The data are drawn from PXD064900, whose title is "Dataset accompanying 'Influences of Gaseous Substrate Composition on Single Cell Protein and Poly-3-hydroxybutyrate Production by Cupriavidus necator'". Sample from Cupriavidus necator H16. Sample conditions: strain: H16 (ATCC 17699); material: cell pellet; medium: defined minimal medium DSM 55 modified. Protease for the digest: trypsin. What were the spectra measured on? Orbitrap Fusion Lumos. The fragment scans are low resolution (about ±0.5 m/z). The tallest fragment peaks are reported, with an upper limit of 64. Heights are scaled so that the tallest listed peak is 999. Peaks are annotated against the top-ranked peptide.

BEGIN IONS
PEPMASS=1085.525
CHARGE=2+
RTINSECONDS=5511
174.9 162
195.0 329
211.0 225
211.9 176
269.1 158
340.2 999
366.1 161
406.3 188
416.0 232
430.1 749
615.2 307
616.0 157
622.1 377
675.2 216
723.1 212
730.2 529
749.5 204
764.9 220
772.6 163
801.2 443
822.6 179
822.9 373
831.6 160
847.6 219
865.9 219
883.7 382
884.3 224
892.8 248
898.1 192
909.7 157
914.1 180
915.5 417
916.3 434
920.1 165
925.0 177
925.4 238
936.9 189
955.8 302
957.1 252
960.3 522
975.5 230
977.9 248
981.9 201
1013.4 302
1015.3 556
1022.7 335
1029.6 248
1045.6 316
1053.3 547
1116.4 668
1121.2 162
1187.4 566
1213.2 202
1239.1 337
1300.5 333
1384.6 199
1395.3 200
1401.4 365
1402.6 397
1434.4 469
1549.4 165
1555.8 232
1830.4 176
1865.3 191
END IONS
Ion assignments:
174.9: y1
430.1: y4
615.2: y6
730.2: y7
801.2: y8
916.3: y9
1015.3: y10
1116.4: y11
1187.4: y12
1300.5: y13
1401.4: y14
211.0: b2
340.2: b3
622.1: b6
616.0: y6 M+1
Putative IDs:
  LPEPNAM(+15.99)TLATVDADGQPSAR (prob. 0.99)
Monoisotopic mass: 2169.0372 Da
Bonds covered: 14 of 20
Protein's organism: Cupriavidus necator
Neutral mass: 2169.035 Da
Residues the ladder does not order: L1-P2, P4-A6, G16-Q17, P18-A20